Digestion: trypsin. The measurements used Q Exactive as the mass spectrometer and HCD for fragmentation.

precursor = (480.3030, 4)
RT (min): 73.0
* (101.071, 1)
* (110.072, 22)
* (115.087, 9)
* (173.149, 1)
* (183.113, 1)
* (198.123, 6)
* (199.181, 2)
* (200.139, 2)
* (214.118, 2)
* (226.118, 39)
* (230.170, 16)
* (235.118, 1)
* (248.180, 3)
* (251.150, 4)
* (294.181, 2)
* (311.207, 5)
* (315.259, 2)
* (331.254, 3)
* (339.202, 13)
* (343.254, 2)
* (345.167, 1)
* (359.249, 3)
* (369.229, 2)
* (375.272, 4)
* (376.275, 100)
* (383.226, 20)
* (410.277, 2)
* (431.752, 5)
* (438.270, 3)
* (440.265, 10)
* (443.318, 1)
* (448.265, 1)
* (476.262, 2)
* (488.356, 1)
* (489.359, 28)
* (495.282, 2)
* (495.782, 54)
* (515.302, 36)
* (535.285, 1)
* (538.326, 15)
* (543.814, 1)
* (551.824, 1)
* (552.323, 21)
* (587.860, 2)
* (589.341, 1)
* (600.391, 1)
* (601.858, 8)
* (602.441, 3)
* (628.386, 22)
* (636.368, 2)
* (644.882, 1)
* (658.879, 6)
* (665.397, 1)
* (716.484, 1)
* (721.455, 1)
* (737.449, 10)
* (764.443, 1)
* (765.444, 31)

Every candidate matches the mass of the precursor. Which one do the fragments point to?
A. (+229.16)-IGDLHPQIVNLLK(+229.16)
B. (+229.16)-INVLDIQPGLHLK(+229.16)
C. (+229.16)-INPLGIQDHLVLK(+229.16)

Answer: A
Matches among the b and y ions: 14 for A, 3 for B and 3 for C.

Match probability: 99%
Fragment ions: 101.07 Imm-Q, 110.07 Imm-H, 198.12 internal PQ-CO, 214.12 internal VN, 226.12 internal PQ, 230.17 tag ion, 235.12 internal HP, 251.15 internal LH, 315.26 a1, 339.20 internal PQI, 343.25 b1, 359.25 y1-NH3, 376.28 y1, 383.23 b5++, 431.75 b6++, 438.27 internal PQIV, 476.26 internal LHPQ, 489.36 y2, 495.78 b7++, 515.30 b3, 543.81 b8-NH3++, 552.32 b8++, 600.39 a4, 601.86 b9++, 602.44 y3, 628.39 b4, 658.88 b10++, 665.40 internal PQIVNL, 716.48 y4, 737.45 a5, 765.44 b5